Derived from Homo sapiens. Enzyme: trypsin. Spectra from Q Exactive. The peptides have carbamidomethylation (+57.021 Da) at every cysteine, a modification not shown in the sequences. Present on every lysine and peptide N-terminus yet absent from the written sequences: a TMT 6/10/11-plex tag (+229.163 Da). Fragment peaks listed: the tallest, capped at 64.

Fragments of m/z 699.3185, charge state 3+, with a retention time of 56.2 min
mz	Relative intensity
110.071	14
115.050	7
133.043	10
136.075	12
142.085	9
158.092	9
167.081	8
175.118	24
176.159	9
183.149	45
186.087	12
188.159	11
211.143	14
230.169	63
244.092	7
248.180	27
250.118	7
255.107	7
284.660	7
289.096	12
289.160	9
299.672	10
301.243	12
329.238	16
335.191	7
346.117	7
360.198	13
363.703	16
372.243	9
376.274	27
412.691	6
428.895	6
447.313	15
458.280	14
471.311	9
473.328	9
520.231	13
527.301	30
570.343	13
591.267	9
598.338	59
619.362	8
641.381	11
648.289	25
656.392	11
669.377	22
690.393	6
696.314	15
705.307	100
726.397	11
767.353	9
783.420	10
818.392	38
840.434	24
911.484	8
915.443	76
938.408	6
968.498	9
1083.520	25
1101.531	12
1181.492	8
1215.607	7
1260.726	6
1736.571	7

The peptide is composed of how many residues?
21 residues in total.

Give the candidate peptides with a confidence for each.
VES[Phospho]AAGGGAGDPLGGACAGGR - confident

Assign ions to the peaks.
705.31: y8; 915.44: y10; 230.17: whole tag; 598.34: b4-H3PO4; 183.15: int PL-CO; 818.39: y9; 527.30: b3-H3PO4; 1083.52: b11-H3PO4; 648.29: y7; 175.12: y1; 840.43: b8-H3PO4; 669.38: b5-H3PO4; 329.24: b1; 696.31: b4; 211.14: int PL; 458.28: b2; 520.23: y5; 360.20: y4; 186.09: int AGG; 301.24: a1; 289.10: int GAC; 726.40: b6-H3PO4; 133.04: imm C(cam); 783.42: b7-H3PO4; 767.35: b5; 289.16: y3; 591.27: y6; 968.50: b10-H3PO4; 158.09: y1-NH3; 1181.49: b11; 911.48: b9-H3PO4; 244.09: int AGD; 115.05: int GG; 346.12: int GGAC; 938.41: b8

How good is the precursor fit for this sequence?
Using the theoretical m/z of 699.3192, one obtains an error of -1.0 ppm.